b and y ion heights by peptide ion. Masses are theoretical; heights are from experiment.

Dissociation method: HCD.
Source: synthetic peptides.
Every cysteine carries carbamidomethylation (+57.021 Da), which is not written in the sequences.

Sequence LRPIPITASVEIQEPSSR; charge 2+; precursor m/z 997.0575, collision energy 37
175.119;100 [y1]
270.192;54 [b2]
446.236;98 [y4]
480.329;19 [b4]
575.278;16 [y5]
757.396;21 [y14^2]
816.421;25 [y7]
1131.564;23 [y10]
1177.694;47 [b11]
1303.649;16 [y12]
1513.786;98 [y14]
1547.879;33 [b14]
1723.922;79 [y16]

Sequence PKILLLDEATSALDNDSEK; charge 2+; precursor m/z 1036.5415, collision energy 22
226.155;25 [b2]
339.239;37 [b3]
452.323;32 [b4]
565.407;75 [b5]
678.491;76 [b6]
707.284;44 [y6]
793.518;43 [b7]
820.368;24 [y7]
891.405;40 [y8]
922.561;47 [b8]
963.489;56 [b18^2]
978.437;38 [y9]
993.598;51 [b9]
1079.485;71 [y10]
1094.646;38 [b10]
1150.522;37 [y11]
1181.678;24 [b11]
1252.715;28 [b12]
1279.565;65 [y12]
1365.799;48 [b13]
1394.592;100 [y13]
1480.826;29 [b14]
1507.676;83 [y14]
1620.760;59 [y15]
1709.896;28 [b16]
1733.844;42 [y16]
1846.928;23 [y17]

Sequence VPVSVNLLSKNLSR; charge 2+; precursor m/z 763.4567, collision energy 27
175.119;11 [y1]
197.128;18 [b2]
262.151;3 [y2]
296.197;10 [b3]
383.229;10 [b4]
482.297;7 [b5]
489.278;4 [y4]
519.321;2 [b10^2]
596.340;7 [b6]
615.862;19 [y11^2]
617.373;4 [y5]
665.396;12 [y12^2]
704.405;22 [y6]
709.424;8 [b7]
713.922;100 [y13^2]
817.489;24 [y7]
822.508;4 [b8]
930.573;11 [y8]
1044.616;33 [y9]
1143.684;10 [y10]
1230.716;19 [y11]
1426.838;3 [y13]

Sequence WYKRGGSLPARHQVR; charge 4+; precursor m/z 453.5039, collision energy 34
175.119;12 [y1]
270.156;1 [y4^2]
274.187;1 [y2]
288.503;4 [y7^3]
317.677;1 [b4^2]
348.207;1 [y5^2]
383.725;2 [y6^2]
402.246;3 [y3]
432.252;23 [y7^2]
445.257;6 [y12^3]
470.590;1 [b12^3]
487.955;31 [y13^3]
488.794;1 [y8^2]
523.283;2 [b9^2]
532.310;2 [y9^2]
539.305;6 [y4]
542.310;100 [y14^3]
560.820;1 [y10^2]
589.331;10 [y11^2]

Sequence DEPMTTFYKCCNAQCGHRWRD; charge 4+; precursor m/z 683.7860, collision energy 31
134.045;16 [y1]
245.077;46 [b2]
686.626;12 [y15^3]
720.309;29 [y16^3]
730.307;13 [y11^2]
753.991;100 [y17^3]
797.671;45 [y18^3]
810.322;48 [y12^2]
830.022;70 [y19^3]
874.370;21 [y13^2]
955.901;23 [y14^2]
1029.436;11 [y15^2]
1079.959;12 [y16^2]
1130.483;17 [y17^2]

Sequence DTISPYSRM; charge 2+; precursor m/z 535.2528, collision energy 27
150.058;1 [y1]
217.082;22 [b2]
278.631;1 [y4^2]
306.159;1 [y2]
327.157;31 [y5^2]
330.166;12 [b3]
370.673;10 [y6^2]
393.191;3 [y3]
417.198;16 [b4]
427.215;2 [y7^2]
460.727;1 [b8^2]
477.739;1 [y8^2]
514.251;1 [b5]
556.255;6 [y4]
653.308;100 [y5]
677.314;1 [b6]
740.340;99 [y6]
853.424;20 [y7]
920.447;1 [b8]

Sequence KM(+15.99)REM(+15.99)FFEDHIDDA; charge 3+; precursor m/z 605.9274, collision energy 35
205.082;47 [y2]
276.138;4 [b2]
320.109;17 [y3]
428.196;6 [b6^2]
433.193;5 [y4]
481.199;27 [y8^2]
501.730;12 [b7^2]
554.733;5 [y9^2]
561.281;8 [b4]
566.252;11 [b8^2]
570.252;16 [y5]
623.765;100 [b9^2]
685.279;10 [y6]
692.295;51 [b10^2]
708.317;6 [b5]
814.321;10 [y7]
961.390;10 [y8]
1108.458;5 [y9]
1246.523;8 [b9]

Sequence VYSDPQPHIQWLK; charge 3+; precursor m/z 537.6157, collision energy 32
147.113;17 [y1]
260.197;10 [y2]
263.139;15 [b2]
350.171;2 [b3]
412.742;2 [y6^2]
446.276;5 [y3]
461.269;13 [y7^2]
573.825;65 [y9^2]
574.335;52 [y4]
631.338;3 [y10^2]
674.854;14 [y11^2]
687.419;9 [y5]
756.386;14 [y12^2]
824.478;8 [y6]
921.531;100 [y7]
1146.642;9 [y9]

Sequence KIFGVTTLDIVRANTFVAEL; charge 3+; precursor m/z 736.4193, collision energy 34
132.102;100 [y1]
242.186;15 [b2]
261.145;14 [y2]
332.182;14 [y3]
389.255;13 [b3]
446.276;7 [b4]
545.345;24 [b5]
616.854;8 [y11^2]
646.392;7 [b6]
672.406;7 [b12^2]
679.366;8 [y6]
747.440;12 [b7]
764.946;21 [b14^2]
815.470;78 [b15^2]
860.524;6 [b8]
889.004;83 [b16^2]
938.538;56 [b17^2]
974.057;29 [b18^2]
975.551;13 [b9]
1038.578;19 [b19^2]
1232.700;8 [y11]

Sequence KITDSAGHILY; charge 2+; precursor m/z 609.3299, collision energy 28
182.081;4 [y1]
242.186;6 [b2]
295.165;21 [y2]
343.234;2 [b3]
405.709;100 [b8^2]
408.249;2 [y3]
458.261;5 [b4]
462.251;85 [b9^2]
518.793;53 [b10^2]
545.308;2 [y4]
602.330;2 [y5]
616.330;1 [b6]
673.352;6 [b7]
673.367;6 [y6]
760.399;4 [y7]
810.410;26 [b8]
875.426;2 [y8]
923.495;14 [b9]
976.473;14 [y9]
1036.579;1 [b10]
1089.557;4 [y10]